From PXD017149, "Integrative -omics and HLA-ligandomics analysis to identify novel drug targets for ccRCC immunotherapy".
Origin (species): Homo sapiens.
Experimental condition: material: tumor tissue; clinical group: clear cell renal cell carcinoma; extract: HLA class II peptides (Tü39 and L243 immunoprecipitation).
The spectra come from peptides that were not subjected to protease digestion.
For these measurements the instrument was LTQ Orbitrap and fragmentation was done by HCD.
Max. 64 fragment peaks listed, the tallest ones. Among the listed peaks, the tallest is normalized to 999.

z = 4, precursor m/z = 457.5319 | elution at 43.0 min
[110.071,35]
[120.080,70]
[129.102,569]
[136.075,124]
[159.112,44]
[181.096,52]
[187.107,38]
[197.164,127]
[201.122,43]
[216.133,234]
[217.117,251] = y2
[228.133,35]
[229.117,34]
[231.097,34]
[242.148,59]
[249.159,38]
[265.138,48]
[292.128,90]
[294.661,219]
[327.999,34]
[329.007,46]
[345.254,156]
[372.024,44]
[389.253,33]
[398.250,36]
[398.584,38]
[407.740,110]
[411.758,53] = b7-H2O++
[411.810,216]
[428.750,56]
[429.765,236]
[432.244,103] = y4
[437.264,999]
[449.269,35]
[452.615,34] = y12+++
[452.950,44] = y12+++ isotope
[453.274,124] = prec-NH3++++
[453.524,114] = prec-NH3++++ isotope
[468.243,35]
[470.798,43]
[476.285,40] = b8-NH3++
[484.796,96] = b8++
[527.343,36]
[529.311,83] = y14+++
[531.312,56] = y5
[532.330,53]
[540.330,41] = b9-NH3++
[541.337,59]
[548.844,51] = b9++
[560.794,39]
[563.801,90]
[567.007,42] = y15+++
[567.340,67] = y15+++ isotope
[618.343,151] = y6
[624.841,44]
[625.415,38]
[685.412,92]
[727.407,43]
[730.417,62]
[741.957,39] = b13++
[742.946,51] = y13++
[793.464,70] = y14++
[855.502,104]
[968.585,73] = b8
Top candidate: KITELRVQKLSVSKPT
Assignment confidence: very strong
Close rivals: -
PTMs: none
Molecular formula: C81H147N23O24
Error: -0.2 ppm
Matched intensity: 25%
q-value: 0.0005
Protein: V-set and immunoglobulin domain-containing protein 4 (VSIG4, Q9Y279)
Location: 129-144
Taxon: Homo sapiens
Neutral mass: 1826.098 Da